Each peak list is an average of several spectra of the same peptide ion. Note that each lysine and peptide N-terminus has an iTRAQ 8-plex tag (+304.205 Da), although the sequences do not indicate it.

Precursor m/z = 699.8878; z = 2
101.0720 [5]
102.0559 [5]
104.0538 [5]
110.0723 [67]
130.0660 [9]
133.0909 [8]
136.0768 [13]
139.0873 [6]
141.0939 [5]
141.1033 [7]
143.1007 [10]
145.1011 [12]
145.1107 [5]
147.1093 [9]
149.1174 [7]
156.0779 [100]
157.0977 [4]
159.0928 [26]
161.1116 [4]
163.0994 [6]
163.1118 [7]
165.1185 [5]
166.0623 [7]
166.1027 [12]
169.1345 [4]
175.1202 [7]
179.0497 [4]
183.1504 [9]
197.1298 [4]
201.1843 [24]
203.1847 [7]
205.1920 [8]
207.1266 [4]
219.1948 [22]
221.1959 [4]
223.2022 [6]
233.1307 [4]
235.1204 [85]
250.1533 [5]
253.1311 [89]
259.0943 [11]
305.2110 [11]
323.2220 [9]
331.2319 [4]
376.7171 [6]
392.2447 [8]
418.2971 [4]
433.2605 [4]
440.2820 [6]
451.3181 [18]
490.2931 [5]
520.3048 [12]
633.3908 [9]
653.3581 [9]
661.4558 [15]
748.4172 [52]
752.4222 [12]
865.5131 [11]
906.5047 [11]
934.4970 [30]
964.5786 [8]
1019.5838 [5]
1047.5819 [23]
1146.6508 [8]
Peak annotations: {"156.08": "y1 +H", "253.13": "y2 +P", "392.24": "b1 +S", "520.30": "b2 +Q", "633.39": "b3 +L", "748.42": "b4 +D", "934.50": "b5 +W", "1047.58": "b6 +L", "1146.65": "b7 +V", "235.12": "y2-H2O", "906.50": "a5", "1019.58": "a6", "169.13": "int. VP-CO", "197.13": "int. VP", "101.07": "Imm-Q", "110.07": "Imm-H", "159.09": "Imm-W", "305.21": "cleaved tag"}
Shortlist:
1. SQLDWLVPH | high
Mods: only the fixed ones
Chemical formula: C58[13C]7H99N16[15N]O17
Calculated monoisotopic mass: 1397.7610 Da
Explained intensity: 60%
Backbone bonds with an ion: 8 of 8
Protein's organism: Escherichia coli
Order not shown by the fragments: none

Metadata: The sample derives from Escherichia coli. Ions fragmented via HCD.